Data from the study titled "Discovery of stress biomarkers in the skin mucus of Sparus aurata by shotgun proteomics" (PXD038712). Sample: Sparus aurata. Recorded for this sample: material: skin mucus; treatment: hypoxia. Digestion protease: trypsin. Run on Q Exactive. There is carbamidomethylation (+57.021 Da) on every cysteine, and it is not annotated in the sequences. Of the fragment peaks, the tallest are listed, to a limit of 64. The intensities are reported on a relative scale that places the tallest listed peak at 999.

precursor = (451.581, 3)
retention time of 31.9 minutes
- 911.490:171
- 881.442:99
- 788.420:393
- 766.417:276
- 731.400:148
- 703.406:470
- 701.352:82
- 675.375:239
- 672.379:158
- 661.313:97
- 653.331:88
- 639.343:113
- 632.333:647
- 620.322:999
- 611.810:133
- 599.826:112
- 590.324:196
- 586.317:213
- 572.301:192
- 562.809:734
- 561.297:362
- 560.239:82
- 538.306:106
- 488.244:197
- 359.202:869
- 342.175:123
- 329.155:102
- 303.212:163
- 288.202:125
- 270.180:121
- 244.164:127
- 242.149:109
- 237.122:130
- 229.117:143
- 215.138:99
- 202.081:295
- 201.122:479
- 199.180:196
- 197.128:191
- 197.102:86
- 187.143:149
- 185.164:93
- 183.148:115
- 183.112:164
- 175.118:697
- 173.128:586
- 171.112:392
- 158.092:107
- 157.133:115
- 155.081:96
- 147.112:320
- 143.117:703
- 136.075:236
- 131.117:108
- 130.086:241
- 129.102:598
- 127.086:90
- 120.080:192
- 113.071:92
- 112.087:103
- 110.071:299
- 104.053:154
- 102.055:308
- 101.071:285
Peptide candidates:
- LN[+0.9840]GRPINVEPSR - near certain, 99%
Modifications: deamidation on N2
Formula: C57H97N19O19
Calculated monoisotopic mass: 1351.7208 Da
Bond coverage: 8 of 11
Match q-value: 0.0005
Protein: RNA binding motif protein 4.3 (LOC115589474, A0A671XUQ8)
Position in protein: 60-71
Protein's organism: Sparus aurata
Assigned peaks:
175.118	y1+ +R
359.202	y3+ +PS
488.244	y4+ +E
701.352	y6+ +NV
911.490	y8+ +PI
562.809	y10++ +GR
620.322	y11++ +N[+0.9840]
229.117	b2+ +LN[+0.9840]
766.417	b7+
158.092	y1-NH3+
342.175	y3-NH3+
611.810	y11-NH3++
201.122	a2+
329.155	int N[+0.9840]GR
102.055	imm(E)
112.087	imm(R-NH3)